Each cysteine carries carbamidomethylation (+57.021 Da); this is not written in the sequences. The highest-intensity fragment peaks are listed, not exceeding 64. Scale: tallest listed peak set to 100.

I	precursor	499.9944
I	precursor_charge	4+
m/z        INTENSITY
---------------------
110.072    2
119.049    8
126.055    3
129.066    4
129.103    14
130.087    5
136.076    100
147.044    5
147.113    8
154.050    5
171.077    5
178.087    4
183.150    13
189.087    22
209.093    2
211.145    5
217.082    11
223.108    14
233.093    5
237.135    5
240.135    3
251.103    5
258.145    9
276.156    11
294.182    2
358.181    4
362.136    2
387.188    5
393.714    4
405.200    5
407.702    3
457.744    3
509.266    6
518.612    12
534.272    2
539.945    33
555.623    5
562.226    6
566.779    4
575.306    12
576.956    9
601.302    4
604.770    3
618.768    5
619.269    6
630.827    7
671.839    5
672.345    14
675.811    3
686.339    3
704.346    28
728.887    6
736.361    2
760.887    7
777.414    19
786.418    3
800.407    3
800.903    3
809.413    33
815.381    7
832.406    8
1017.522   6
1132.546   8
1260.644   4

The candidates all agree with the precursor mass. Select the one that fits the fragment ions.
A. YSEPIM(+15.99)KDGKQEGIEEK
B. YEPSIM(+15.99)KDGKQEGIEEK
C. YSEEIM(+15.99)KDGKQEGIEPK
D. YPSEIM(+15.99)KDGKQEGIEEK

Option A.

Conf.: 99%
Fragment matches:
  129.103 y1-H2O
  130.087 y1-NH3
  136.076 imm. Y
  147.113 y1
  183.150 int. PI-CO
  189.087 int. SE-CO
  211.145 int. PI
  217.082 int. SE
  223.108 a2
  233.093 b2-H2O
  251.103 b2
  258.145 y2-H2O
  276.156 y2
  358.181 int. PIM(+15.99)
  362.136 b3-H2O
  387.188 y3-H2O
  405.200 y3
  407.702 y7-H2O++
  509.266 y9++
  539.945 y14+++
  566.779 y10++
  575.306 y5
  601.302 int. PIM(+15.99)KD
  630.827 y11++
  686.339 y6-H2O
  704.346 y6
  728.887 y13-CH4SO++
  760.887 y13++
  777.414 y14-CH4SO++
  800.407 y14-H2O++
  800.903 y14-NH3++
  809.413 y14++
  815.381 y7-NH3
  832.406 y7
  1017.522 y9
  1132.546 y10
  1260.644 y11